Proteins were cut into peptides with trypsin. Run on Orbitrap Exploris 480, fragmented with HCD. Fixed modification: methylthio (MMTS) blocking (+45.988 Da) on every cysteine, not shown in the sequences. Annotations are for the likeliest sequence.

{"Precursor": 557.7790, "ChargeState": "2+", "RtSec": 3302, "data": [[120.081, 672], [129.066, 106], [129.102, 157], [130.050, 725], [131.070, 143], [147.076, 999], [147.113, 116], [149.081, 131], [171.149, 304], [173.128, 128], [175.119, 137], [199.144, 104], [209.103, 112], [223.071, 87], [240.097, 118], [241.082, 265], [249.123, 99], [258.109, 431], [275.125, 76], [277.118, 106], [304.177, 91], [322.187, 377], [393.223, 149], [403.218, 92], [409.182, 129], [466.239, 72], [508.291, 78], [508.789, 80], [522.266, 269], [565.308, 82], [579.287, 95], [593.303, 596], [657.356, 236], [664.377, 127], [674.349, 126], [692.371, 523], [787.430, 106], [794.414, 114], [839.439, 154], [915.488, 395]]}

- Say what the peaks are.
  147.08: y1 +Q; 322.19: b3 +LAH; 393.22: b4 +A; 522.27: b5 +E; 593.30: b6 +A; 692.37: b7 +V; 839.44: b8 +F; 129.07: y1-H2O; 130.05: y1-NH3; 258.11: y2-H2O; 304.18: b3-H2O; 565.31: a6; 664.38: a7; 209.10: int AH; 249.12: int FE-CO; 277.12: int FE; 409.18: int AHAE; 120.08: F immonium

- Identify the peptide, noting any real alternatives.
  {"LAHAEAVFEQ": 0.99}

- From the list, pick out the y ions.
  y1.

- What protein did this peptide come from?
  Uncharacterized protein (AXG93_537s1040, A0A176WE81), residues 248 to 257.

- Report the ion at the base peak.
  The peak at m/z 147.076 is assigned to y1, which represents the last residue (Q), charge 1+.